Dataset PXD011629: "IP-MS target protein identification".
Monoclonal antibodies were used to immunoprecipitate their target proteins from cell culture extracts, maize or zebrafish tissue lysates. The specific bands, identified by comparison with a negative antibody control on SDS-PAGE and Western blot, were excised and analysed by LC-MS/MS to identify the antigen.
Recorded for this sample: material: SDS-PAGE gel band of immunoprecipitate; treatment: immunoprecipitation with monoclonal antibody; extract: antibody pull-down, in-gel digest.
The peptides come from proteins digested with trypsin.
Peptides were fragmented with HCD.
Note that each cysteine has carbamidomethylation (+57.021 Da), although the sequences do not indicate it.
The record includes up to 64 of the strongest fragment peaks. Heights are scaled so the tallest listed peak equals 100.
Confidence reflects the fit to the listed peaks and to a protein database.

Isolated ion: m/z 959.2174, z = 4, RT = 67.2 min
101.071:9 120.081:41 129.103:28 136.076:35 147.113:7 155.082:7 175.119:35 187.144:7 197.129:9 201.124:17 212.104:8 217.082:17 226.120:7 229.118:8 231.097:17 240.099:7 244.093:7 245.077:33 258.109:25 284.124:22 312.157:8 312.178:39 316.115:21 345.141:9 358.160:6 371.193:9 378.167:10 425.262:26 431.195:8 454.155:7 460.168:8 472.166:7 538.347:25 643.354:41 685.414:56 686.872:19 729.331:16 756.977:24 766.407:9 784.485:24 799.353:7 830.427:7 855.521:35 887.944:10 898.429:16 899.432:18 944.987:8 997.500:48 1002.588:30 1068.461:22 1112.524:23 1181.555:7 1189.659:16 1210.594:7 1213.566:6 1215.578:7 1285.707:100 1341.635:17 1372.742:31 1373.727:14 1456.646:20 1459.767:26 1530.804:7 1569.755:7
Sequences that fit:
- SSTIASDHVVDTQDLTEFLDEASSPGEFAVFLLHR (confident)
Calculated monoisotopic mass: 3832.8432 Da
Error: -0.7 ppm
Matched intensity: 79%
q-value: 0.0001
Source protein: BEN domain-containing protein 3 (BEND3, Q5T5X7)
Precursor neutral mass: 3832.840 Da
Order not fixed by the main ion series: S1-H8, T16-L19, P25-E27
Peak identities:
1285.707 → y11
685.414 → y5
997.500 → b10
643.354 → y11++
120.081 → immonium F
312.178 → y2
855.521 → y7
175.119 → y1
245.077 → internal DE
1372.742 → y12
1002.588 → y8
425.262 → y3
1459.767 → y13
258.109 → b3-H2O
538.347 → y4
784.485 → y6
1112.524 → b11
284.124 → internal PGE
316.115 → internal DEA
1456.646 → b14
686.872 → y12++
899.432 → b9 isotope
231.097 → internal TE
201.124 → internal DL-CO
217.082 → internal DT
1341.635 → b13
898.429 → b9
887.944 → y16++
378.167 → internal TEF
345.141 → internal DTQ
101.071 → immonium Q
371.193 → b4-H2O
460.168 → internal DTQD
229.118 → internal DL
431.195 → internal PGEF
799.353 → b8
1569.755 → b15
155.082 → internal PG
830.427 → y15++
1530.804 → y14
244.093 → internal QD
1213.566 → b12
358.160 → internal LDE